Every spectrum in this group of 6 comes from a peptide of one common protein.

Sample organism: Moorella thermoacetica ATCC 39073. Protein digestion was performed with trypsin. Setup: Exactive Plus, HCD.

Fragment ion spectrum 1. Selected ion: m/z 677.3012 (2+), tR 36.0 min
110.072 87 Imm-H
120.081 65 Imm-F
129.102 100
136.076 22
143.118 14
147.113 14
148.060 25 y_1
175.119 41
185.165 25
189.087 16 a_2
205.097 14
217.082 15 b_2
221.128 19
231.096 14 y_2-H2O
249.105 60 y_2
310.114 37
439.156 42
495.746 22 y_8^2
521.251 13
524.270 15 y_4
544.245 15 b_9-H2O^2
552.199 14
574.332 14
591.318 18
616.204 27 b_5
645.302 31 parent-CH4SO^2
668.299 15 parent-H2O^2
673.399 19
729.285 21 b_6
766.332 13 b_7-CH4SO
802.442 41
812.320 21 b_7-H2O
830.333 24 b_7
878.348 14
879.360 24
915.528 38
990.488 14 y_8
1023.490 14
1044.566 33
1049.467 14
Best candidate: DTM[Oxidation]HDLTKFTE - confident

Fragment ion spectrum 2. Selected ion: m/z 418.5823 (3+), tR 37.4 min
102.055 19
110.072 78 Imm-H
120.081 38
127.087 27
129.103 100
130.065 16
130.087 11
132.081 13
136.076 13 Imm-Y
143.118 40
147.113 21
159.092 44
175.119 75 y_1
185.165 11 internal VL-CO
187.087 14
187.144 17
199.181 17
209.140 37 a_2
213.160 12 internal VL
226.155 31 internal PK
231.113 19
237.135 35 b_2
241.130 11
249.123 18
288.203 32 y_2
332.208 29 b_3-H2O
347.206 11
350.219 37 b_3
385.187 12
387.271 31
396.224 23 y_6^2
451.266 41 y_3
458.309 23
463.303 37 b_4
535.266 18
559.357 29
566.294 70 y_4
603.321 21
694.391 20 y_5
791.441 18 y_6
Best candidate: HVLLPKDYIR - confident

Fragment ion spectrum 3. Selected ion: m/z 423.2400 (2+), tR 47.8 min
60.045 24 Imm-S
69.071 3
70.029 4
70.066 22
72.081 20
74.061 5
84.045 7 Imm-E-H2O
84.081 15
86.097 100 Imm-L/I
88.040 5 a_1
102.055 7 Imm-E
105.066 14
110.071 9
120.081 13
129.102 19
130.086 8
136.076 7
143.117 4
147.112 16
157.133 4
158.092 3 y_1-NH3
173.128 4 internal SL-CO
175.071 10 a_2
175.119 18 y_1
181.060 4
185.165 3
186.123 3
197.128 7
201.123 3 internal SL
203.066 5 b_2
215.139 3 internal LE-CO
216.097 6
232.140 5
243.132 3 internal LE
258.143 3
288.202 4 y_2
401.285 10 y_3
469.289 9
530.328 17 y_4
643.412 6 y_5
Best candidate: DSLELLR - confident

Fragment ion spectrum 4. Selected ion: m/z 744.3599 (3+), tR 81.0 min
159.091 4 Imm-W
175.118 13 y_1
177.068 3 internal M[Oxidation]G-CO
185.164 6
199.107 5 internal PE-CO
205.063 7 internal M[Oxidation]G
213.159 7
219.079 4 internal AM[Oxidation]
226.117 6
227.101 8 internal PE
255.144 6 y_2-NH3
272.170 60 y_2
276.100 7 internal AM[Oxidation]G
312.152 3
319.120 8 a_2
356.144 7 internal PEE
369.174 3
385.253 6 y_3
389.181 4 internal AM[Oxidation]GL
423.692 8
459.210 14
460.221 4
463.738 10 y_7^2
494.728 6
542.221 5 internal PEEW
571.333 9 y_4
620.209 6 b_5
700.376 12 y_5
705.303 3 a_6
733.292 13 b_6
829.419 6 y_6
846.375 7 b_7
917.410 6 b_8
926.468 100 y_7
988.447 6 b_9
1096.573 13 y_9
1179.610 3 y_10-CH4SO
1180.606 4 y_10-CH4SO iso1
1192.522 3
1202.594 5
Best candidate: C[Carbamidomethyl]WSGEILAAM[Oxidation]GLPEEWLPR - confident

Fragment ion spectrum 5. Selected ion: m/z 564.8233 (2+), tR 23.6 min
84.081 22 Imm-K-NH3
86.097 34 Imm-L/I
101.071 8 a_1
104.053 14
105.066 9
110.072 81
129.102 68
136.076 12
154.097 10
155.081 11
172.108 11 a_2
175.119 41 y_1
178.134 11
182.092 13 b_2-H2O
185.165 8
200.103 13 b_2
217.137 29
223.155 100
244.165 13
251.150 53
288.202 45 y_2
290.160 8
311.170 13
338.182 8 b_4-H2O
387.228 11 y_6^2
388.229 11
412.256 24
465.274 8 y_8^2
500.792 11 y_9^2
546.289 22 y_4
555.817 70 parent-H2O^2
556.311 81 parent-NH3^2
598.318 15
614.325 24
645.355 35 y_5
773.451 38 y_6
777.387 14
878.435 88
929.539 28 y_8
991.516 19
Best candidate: QAGVKVEEIR - confident
Likely interfering peptide: HITYPEAAAR, charge 2, m/z 564.79; its peaks: b_2 251.150, y_4 388.229, y_6 614.325, y_7 777.387, y_8 878.435, y_9 991.516

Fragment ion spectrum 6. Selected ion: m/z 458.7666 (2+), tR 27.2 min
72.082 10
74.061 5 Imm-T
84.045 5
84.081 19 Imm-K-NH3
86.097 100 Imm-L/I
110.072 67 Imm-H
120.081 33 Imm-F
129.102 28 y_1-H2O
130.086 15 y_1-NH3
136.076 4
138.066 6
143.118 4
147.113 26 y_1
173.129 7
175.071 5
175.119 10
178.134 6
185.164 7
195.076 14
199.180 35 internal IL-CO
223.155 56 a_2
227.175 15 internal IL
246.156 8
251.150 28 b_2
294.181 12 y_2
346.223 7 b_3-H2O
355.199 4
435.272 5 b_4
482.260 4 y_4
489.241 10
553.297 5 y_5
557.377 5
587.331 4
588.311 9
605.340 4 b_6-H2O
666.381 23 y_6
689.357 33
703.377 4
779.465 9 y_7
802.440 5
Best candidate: HILASTFK - confident

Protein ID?
Xylulose kinase (xylB, Q2RGW8).

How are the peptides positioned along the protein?
HVLLPKDYIR (154-163), CWSGEILAAMGLPEEWLPR (189-207), DSLELLR (393-399), QAGVKVEEIR (400-409), HILASTFK (422-429), DTMHDLTKFTE (499-509).

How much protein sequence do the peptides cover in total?
13% coverage, from 65 of 509 residues.